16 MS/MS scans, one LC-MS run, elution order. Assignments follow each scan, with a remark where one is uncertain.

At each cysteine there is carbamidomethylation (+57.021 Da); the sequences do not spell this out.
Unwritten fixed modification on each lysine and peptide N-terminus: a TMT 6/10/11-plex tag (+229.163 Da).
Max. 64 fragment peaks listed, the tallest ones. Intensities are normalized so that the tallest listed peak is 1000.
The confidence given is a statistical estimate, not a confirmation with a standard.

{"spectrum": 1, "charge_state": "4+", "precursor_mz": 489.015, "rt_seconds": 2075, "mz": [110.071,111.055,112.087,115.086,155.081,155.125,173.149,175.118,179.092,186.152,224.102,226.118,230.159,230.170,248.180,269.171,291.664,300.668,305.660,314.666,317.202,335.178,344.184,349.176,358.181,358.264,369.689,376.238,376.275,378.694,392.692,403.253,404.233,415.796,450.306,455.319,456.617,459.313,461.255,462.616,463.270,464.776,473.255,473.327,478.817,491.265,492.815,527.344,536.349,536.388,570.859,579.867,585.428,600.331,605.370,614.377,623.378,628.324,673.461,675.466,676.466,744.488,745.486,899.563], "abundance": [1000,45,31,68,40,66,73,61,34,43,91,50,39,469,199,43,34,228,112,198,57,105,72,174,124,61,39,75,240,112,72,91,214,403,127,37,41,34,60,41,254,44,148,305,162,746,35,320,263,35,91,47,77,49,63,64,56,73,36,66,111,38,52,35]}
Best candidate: SSSHSS[Phospho]PGSPKK
Conf.: 50%
Lower-ranked matches: SSSHSSPGS[Phospho]PKK (prob. 40%); SSSHS[Phospho]SPGSPKK (prob. 10%)
What each peak is for the first candidate: 376.275: y1, 415.796: y3++, 459.313: y4++, 536.349: y6++, 317.202: b1, 404.233: b2, 491.265: b3, 628.324: b4, 314.666: b4++, 358.181: b5++, 358.264: y1-H2O, 450.306: y4-H2O++, 478.817: y5-H2O++, 527.344: y6-H2O++, 570.859: y7-H3PO4++, 614.377: y8-H3PO4++, 473.255: b3-H2O, 305.660: b4-H2O++, 349.176: b5-H2O++, 392.692: b6-H3PO4++, 376.238: a2, 463.270: a3, 600.331: a4, 155.081: int PG, 455.319: int PK, 110.071: Imm-H, 230.170: tag ion

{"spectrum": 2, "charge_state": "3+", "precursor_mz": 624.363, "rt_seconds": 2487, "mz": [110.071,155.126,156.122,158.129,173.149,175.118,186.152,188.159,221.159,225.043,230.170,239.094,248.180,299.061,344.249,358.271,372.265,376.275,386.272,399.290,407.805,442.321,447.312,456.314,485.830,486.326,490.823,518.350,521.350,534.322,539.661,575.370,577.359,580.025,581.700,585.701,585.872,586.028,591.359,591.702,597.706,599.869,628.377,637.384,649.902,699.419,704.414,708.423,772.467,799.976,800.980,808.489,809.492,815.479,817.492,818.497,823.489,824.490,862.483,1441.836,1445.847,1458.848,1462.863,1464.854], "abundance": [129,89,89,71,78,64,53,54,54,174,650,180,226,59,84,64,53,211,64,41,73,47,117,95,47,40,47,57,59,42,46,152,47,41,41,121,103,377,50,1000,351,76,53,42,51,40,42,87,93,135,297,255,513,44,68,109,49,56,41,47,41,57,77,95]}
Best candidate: RKVS[Phospho]SAEGAAK
Conf.: 99%
Lower-ranked matches: n/a
What each peak is: 376.275: y1, 447.312: y2, 518.350: y3, 575.370: y4, 704.414: y5, 862.483: y7, 386.272: b1, 372.265: b2++, 456.314: b4-H3PO4++, 599.869: b7-H3PO4++, 628.377: b8-H3PO4++, 699.419: b10-H3PO4++, 591.702: p-H3PO4+++, 230.170: tag ion

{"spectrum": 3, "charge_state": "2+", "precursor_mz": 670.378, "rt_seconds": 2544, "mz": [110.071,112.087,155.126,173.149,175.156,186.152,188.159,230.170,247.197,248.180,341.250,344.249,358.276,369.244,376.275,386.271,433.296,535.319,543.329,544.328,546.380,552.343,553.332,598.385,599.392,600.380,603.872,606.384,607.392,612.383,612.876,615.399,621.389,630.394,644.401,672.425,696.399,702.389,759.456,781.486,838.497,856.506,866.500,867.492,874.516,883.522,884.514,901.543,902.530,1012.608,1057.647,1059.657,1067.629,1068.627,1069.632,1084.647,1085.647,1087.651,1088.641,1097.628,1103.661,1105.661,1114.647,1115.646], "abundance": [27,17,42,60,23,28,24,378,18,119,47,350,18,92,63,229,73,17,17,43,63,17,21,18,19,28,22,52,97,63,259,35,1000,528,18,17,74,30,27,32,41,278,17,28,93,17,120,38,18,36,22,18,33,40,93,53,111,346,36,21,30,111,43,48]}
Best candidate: RPSGS[Phospho]LGK
Conf.: 95%
Lower-ranked matches: n/a
What each peak is: 376.275: y1, 433.296: y2, 546.380: y3, 386.271: b1, 615.399: y4-H3PO4, 672.425: y5-H3PO4, 759.456: y6-H3PO4, 856.506: y7-H3PO4, 552.343: b3-H2O, 553.332: b3-NH3, 696.399: b5-H3PO4, 866.500: b7-H3PO4, 358.276: a1, 621.389: p-H3PO4++, 112.087: Imm-R-NH3, 230.170: tag ion

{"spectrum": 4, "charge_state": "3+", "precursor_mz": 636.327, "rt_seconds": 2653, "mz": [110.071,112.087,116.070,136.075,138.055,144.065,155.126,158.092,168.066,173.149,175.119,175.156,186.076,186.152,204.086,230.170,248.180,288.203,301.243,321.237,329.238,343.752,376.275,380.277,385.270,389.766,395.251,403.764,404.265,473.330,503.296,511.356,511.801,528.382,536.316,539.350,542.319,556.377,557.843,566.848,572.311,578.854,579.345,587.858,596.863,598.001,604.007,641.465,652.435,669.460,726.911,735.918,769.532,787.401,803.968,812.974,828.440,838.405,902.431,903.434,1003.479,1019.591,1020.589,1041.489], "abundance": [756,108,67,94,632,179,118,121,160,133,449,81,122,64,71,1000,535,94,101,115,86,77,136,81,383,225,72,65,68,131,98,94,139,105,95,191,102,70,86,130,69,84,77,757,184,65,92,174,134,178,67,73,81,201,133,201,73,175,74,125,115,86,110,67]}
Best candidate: RGILHTDSQS[Phospho]QSLR
Conf.: 80%
Lower-ranked matches: RGILHTDS[Phospho]QSQSLR (prob. 10%); RGILHTDSQSQS[Phospho]LR (prob. 5%)
What each peak is for the first candidate: 175.119: y1, 288.203: y2, 503.296: y4, 556.377: b3, 669.460: b4, 403.764: b5++, 511.801: b7++, 158.092: y1-NH3, 572.311: y5-H3PO4, 787.401: y7-H3PO4, 902.431: y8-H3PO4, 1003.479: y9-H3PO4, 539.350: b3-NH3, 652.435: b4-NH3, 395.251: b5-NH3++, 528.382: a3, 641.465: a4, 110.071: Imm-H, 112.087: Imm-R-NH3, 230.170: tag ion, 404.265: b5++ iso1

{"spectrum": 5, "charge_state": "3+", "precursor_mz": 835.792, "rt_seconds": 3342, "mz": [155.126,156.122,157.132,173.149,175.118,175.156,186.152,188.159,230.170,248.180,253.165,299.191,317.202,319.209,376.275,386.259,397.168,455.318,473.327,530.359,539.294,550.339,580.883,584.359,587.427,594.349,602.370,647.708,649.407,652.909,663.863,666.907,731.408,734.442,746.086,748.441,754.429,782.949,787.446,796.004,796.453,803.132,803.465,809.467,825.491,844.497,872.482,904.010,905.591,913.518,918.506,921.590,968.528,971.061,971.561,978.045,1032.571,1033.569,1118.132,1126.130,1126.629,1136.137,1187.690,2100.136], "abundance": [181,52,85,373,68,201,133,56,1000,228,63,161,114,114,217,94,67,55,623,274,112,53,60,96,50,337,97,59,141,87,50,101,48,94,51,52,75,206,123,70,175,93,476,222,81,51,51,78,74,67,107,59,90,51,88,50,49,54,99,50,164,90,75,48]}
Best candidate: S[Phospho]PAPKPSDLRPGDVSSK
Conf.: 90%
Lower-ranked matches: n/a
What each peak is: 376.275: y1, 550.339: y3, 649.407: y4, 918.506: y7, 1187.690: y9, 594.349: y9++, 971.061: y14++, 647.708: y14+++, 397.168: b1, 921.590: b5-H3PO4, 803.132: p-H3PO4+++, 230.170: tag ion, 971.561: y14++ iso1

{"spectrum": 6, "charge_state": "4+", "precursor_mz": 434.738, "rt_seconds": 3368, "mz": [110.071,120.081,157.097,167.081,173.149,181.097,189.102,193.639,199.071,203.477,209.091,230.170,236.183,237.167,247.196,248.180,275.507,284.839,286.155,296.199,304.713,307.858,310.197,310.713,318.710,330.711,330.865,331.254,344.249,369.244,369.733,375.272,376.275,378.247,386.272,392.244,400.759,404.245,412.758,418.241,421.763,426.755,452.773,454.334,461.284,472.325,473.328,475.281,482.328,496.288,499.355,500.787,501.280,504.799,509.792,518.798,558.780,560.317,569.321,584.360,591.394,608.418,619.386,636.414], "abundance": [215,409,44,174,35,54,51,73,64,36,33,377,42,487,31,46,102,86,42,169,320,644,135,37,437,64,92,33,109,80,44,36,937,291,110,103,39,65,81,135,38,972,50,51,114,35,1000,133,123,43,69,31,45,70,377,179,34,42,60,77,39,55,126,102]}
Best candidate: RIHFS[Phospho]PSEPK
Conf.: 99%
Lower-ranked matches: n/a
What each peak is: 376.275: y1, 473.328: y2, 237.167: y2++, 386.272: b1, 193.639: b1++, 499.355: b2, 636.414: b3, 318.710: b3++, 392.244: b4++, 584.360: y3-H2O, 482.328: b2-NH3, 619.386: b3-NH3, 310.197: b3-NH3++, 426.755: b5-H3PO4++, 475.281: b6-H3PO4++, 518.798: b7-H3PO4++, 558.780: b7-H2O++, 608.418: a3, 110.071: Imm-H, 120.081: Imm-F, 230.170: tag ion

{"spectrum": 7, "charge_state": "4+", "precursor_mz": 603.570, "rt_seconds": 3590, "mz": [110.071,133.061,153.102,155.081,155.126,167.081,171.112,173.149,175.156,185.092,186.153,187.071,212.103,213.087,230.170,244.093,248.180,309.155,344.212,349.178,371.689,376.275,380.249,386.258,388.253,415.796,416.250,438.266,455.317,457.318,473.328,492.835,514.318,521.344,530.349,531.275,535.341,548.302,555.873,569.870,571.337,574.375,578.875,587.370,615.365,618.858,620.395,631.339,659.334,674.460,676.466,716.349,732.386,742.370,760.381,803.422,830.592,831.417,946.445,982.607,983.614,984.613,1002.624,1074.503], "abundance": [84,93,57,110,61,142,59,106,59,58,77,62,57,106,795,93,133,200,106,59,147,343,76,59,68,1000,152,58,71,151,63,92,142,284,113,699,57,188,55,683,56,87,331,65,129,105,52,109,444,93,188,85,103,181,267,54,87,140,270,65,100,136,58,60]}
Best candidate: WDQTADQTPGAT[Phospho]PKK
Conf.: 99%
Lower-ranked matches: n/a
What each peak is: 376.275: y1, 830.592: y3, 415.796: y3++, 618.858: y7++, 416.250: b1, 531.275: b2, 659.334: b3, 760.381: b4, 831.417: b5, 946.445: b6, 1074.503: b7, 457.318: y4-H3PO4++, 492.835: y5-H3PO4++, 521.344: y6-H3PO4++, 569.870: y7-H3PO4++, 620.395: y8-H3PO4++, 742.370: b4-H2O, 388.253: a1, 631.339: a3, 732.386: a4, 803.422: a5, 155.081: int PG, 187.071: int AD, 244.093: int DQ, 455.317: int PK, 230.170: tag ion

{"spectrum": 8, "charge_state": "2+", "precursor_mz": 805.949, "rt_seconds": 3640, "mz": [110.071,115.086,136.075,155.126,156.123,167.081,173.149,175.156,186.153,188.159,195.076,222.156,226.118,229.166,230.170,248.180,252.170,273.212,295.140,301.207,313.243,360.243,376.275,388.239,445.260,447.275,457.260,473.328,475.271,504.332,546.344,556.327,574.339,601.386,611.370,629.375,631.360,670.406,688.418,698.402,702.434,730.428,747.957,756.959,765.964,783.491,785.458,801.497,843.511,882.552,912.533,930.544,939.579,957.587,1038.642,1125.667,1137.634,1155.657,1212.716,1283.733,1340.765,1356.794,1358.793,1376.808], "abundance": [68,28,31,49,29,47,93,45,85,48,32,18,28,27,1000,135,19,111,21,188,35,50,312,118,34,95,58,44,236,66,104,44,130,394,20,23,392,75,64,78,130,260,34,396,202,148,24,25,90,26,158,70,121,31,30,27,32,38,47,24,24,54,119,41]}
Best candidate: ASSVGVLS[Phospho]PQK
Conf.: 99%
Lower-ranked matches: n/a
What each peak is: 376.275: y1, 504.332: y2, 601.386: y3, 301.207: b1, 388.239: b2, 475.271: b3, 574.339: b4, 631.360: b5, 730.428: b6, 843.511: b7, 670.406: y4-H3PO4, 783.491: y5-H3PO4, 882.552: y6-H3PO4, 939.579: y7-H3PO4, 1038.642: y8-H3PO4, 1212.716: y10-H3PO4, 457.260: b3-H2O, 556.327: b4-H2O, 912.533: b8-H3PO4, 1137.634: b10-H3PO4, 273.212: a1, 360.243: a2, 447.275: a3, 546.344: a4, 702.434: a6, 756.959: p-H3PO4++, 226.118: int PQ, 230.170: tag ion

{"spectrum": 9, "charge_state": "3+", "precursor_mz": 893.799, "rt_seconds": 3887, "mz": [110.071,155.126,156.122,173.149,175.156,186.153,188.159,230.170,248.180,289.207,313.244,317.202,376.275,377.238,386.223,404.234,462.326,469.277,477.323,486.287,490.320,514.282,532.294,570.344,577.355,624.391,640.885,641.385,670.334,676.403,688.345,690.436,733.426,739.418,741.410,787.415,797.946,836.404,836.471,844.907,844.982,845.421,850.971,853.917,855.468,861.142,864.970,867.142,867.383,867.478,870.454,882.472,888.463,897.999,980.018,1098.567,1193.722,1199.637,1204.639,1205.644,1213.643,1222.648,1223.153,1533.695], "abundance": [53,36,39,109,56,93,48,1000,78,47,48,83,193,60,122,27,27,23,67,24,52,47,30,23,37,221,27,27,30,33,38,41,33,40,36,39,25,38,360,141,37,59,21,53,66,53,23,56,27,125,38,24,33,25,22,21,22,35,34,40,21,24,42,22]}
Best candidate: SSQS[Phospho]SVTVENASKPDFTK
Conf.: 80%
Lower-ranked matches: SSQSS[Phospho]VTVENASKPDFTK (prob. 20%)
What each peak is for the first candidate: 376.275: y1, 477.323: y2, 624.391: y3, 739.418: y4, 836.471: y5, 1193.722: y6, 640.885: y7++, 676.403: y8++, 733.426: y9++, 797.946: y10++, 897.999: y12++, 317.202: b1, 404.234: b2, 532.294: b3, 386.223: b2-H2O, 514.282: b3-H2O, 688.345: b5-H3PO4, 787.415: b6-H3PO4, 867.383: b6-H2O, 888.463: b7-H3PO4, 289.207: a1, 861.142: p-H3PO4+++, 570.344: int KPD, 230.170: tag ion, 641.385: y7++ iso1

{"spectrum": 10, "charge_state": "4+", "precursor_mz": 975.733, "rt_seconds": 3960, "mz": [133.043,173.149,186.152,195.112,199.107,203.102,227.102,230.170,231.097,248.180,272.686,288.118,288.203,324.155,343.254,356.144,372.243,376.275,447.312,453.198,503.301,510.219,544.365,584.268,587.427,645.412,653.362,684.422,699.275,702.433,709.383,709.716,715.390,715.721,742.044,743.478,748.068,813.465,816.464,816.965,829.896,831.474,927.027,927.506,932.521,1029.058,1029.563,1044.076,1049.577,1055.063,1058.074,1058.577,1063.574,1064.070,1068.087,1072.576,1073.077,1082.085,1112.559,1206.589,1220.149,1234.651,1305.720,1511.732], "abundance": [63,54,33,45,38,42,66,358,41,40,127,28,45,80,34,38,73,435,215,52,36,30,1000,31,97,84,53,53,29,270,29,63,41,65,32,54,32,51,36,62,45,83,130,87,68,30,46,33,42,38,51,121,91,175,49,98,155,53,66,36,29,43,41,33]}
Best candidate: KSS[Phospho]FNVSDVARPEAAGSPPEEGGCTEGTPAK
Conf.: 50%
Lower-ranked matches: KS[Phospho]SFNVSDVARPEAAGSPPEEGGCTEGTPAK (prob. 30%)
What each peak is for the first candidate: 376.275: y1, 447.312: y2, 544.365: y3, 272.686: y3++, 645.412: y4, 702.433: y5, 831.474: y6, 932.521: y7, 1206.589: y10, 829.896: y14++, 587.427: b1, 684.422: y5-H2O, 743.478: b3-H3PO4, 372.243: b3-H3PO4++, 1305.720: b8-H3PO4, 653.362: b8-H3PO4++, 816.464: b11-H3PO4++, 1029.058: b16-H3PO4++, 1072.576: b17-H3PO4++, 1112.559: b17-H2O++, 813.465: a3, 195.112: int PP, 199.107: int TP, 203.102: int TE-CO, 227.102: int PE, 231.097: int TE, 288.118: int TEG, 324.155: int PPE, 356.144: int PEE, 453.198: int PPEE, 510.219: int PPEEG, 133.043: Imm-C(cam), 230.170: tag ion, 816.965: b11-H3PO4++ iso1, 1029.563: b16-H3PO4++ iso1, 1073.077: b17-H3PO4++ iso1

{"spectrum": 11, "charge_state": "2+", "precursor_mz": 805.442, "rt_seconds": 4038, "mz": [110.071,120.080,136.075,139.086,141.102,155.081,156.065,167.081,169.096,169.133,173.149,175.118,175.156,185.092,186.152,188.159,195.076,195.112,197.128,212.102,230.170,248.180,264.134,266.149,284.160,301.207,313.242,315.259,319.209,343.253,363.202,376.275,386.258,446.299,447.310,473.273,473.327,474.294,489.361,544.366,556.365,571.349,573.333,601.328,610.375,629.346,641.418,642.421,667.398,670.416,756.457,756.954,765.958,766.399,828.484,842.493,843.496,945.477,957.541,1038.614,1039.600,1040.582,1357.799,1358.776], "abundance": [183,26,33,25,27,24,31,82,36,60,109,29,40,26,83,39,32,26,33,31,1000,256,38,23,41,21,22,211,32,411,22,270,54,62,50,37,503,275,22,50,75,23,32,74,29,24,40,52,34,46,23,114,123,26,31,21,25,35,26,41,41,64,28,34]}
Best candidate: LMPVSAQT[Phospho]PK
Conf.: 99%
Lower-ranked matches: n/a
What each peak is: 376.275: y1, 473.327: y2, 343.253: b1, 474.294: b2, 571.349: b3, 670.416: b4, 828.484: b6, 556.365: y3-H3PO4, 842.493: y6-H3PO4, 1038.614: y8-H3PO4, 315.259: a1, 446.299: a2, 642.421: a4, 756.457: p-H3PO4++, 266.149: int PVS-H2O, 284.160: int PVS, 230.170: tag ion

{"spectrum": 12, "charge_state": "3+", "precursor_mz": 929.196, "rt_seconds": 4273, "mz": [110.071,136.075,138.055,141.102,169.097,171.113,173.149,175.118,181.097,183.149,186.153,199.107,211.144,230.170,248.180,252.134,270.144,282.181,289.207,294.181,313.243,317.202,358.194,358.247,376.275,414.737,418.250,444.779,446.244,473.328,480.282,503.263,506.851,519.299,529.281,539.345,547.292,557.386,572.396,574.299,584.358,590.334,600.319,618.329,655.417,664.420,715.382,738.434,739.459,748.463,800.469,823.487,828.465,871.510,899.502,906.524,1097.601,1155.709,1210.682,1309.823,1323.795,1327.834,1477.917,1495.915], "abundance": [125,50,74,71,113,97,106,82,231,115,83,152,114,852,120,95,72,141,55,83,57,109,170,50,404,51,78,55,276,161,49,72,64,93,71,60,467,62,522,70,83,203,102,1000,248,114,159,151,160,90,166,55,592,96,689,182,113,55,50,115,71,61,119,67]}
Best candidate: SETAPLAPTIPAPAEKT[Phospho]PVK
Conf.: 99%
Lower-ranked matches: n/a
What each peak is: 376.275: y1, 572.396: y3, 317.202: b1, 446.244: b2, 547.292: b3, 618.329: b4, 715.382: b5, 828.465: b6, 899.502: b7, 1097.601: b9, 1210.682: b10, 506.851: y5-H3PO4++, 1309.823: y8-H3PO4, 655.417: y8-H3PO4++, 1477.917: y10-H3PO4, 739.459: y10-H3PO4++, 529.281: b3-H2O, 600.319: b4-H2O, 289.207: a1, 418.250: a2, 519.299: a3, 590.334: a4, 800.469: a6, 871.510: a7, 141.102: int AP-CO, 169.097: int AP, 171.113: int PT-CO, 181.097: int PT-H2O, 183.149: int PL-CO, 199.107: int PT, 211.144: int PL, 252.134: int TAP-H2O, 270.144: int TAP, 282.181: int APL, 480.282: int PLAPT, 823.487: int PAPAEK, 230.170: tag ion

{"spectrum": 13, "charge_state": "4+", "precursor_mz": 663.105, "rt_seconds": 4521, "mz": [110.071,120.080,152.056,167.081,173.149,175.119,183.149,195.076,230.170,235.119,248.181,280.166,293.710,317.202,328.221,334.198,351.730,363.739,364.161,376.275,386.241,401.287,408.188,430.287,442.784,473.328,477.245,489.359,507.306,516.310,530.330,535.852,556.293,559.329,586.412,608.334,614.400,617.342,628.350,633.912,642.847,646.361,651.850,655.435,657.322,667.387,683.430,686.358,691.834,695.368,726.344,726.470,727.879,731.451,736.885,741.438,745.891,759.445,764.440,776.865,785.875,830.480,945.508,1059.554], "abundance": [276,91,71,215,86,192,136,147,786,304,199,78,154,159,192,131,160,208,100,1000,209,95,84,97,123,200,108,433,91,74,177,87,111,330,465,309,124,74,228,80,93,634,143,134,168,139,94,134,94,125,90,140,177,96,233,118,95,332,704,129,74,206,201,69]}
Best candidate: KDS[Phospho]LESDSSTAIIPHELIR
Conf.: 99%
Lower-ranked matches: n/a
What each peak is: 175.119: y1, 401.287: y3, 530.330: y4, 667.387: y5, 334.198: y5++, 764.440: y6, 351.730: b2++, 556.293: b5++, 657.322: b7++, 386.241: b3-H3PO4++, 442.784: b4-H3PO4++, 507.306: b5-H3PO4++, 608.334: b7-H3PO4++, 651.850: b8-H3PO4++, 691.834: b8-H2O++, 695.368: b9-H3PO4++, 745.891: b10-H3PO4++, 785.875: b10-H2O++, 364.161: int PHE, 477.245: int IPHE, 110.071: Imm-H, 230.170: tag ion

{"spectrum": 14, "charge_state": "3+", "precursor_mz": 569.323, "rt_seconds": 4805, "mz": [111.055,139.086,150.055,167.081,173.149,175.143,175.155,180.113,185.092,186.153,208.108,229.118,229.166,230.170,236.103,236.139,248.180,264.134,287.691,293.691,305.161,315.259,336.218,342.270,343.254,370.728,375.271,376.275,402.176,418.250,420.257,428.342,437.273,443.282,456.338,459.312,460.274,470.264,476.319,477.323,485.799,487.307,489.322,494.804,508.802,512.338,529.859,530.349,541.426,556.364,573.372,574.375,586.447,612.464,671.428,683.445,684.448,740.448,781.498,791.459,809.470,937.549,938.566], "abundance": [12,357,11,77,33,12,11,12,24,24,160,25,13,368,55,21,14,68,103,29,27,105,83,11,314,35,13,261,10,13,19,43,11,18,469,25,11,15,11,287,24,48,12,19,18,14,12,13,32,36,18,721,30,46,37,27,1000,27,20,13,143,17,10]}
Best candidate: LLLDPSS[Phospho]PPTK
Conf.: 95%
Lower-ranked matches: n/a
What each peak is: 376.275: y1, 477.323: y2, 574.375: y3, 287.691: y3++, 671.428: y4, 336.218: y4++, 343.254: b1, 456.338: b2, 684.448: b4, 781.498: b5, 459.312: y2-H2O, 556.364: y3-H2O, 740.448: y5-H3PO4, 370.728: y5-H3PO4++, 937.549: b7-H3PO4, 315.259: a1, 428.342: a2, 541.426: a3, 167.081: int PS-H2O, 185.092: int PS, 229.118: int LD, 230.170: tag ion

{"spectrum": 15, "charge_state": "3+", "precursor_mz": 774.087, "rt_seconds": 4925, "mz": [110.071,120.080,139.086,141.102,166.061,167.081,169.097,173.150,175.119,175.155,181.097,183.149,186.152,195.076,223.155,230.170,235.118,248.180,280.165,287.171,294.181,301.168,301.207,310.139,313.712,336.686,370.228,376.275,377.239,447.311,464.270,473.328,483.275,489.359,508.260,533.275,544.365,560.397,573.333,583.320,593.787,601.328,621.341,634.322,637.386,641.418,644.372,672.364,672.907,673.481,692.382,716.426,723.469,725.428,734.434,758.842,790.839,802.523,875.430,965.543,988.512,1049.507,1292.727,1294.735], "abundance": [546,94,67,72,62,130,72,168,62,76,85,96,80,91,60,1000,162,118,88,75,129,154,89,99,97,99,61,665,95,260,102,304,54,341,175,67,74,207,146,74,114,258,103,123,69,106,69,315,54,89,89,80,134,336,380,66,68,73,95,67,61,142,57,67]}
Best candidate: FSHAPLT[Phospho]PETQELLAK
Conf.: 98%
Lower-ranked matches: n/a
What each peak is: 376.275: y1, 447.311: y2, 560.397: y3, 673.481: y4, 802.523: y5, 377.239: b1, 464.270: b2, 601.328: b3, 301.168: b3++, 672.364: b4, 336.686: b4++, 583.320: b3-H2O, 965.543: b7-H3PO4, 483.275: b7-H3PO4++, 573.333: a3, 644.372: a4, 110.071: Imm-H, 120.080: Imm-F, 230.170: tag ion

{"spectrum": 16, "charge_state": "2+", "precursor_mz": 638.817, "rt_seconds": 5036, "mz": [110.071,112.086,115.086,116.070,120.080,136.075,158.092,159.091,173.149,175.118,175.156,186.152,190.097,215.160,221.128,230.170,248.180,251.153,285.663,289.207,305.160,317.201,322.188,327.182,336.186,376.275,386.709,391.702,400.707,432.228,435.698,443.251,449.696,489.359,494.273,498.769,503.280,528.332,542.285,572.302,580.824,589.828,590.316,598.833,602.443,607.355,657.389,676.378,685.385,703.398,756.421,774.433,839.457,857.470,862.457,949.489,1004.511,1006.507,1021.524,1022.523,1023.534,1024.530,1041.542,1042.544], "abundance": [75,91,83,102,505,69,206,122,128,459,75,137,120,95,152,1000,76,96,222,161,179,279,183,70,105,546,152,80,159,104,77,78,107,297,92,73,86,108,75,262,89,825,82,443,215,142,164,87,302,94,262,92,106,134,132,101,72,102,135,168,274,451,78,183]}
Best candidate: SWS[Phospho]LATFR
Conf.: 85%
Lower-ranked matches: SWSLAT[Phospho]FR (prob. 10%)
What each peak is for the first candidate: 175.118: y1, 322.188: y2, 494.273: y4, 607.355: y5, 317.201: b1, 503.280: b2, 158.092: y1-NH3, 305.160: y2-NH3, 676.378: y6-H3PO4, 862.457: y7-H3PO4, 572.302: b3-H3PO4, 685.385: b4-H3PO4, 756.421: b5-H3PO4, 857.470: b6-H3PO4, 289.207: a1, 589.828: p-H3PO4++, 112.086: Imm-R-NH3, 120.080: Imm-F, 159.091: Imm-W, 230.170: tag ion

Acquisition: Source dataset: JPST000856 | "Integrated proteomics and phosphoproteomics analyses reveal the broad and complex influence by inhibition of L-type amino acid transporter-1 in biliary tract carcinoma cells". The sample was sourced from Homo sapiens. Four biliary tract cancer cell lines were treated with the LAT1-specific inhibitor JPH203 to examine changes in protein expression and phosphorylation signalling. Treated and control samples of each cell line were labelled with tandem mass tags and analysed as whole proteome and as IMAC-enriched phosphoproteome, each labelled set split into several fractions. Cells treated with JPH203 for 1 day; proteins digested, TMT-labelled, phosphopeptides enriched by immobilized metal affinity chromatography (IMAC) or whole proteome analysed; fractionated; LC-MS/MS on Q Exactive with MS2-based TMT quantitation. The sample: strain: HuCCT1; material: biliary tract cancer cells; extract: IMAC phosphopeptide enrichment. Enzyme: trypsin. Spectra from Q Exactive.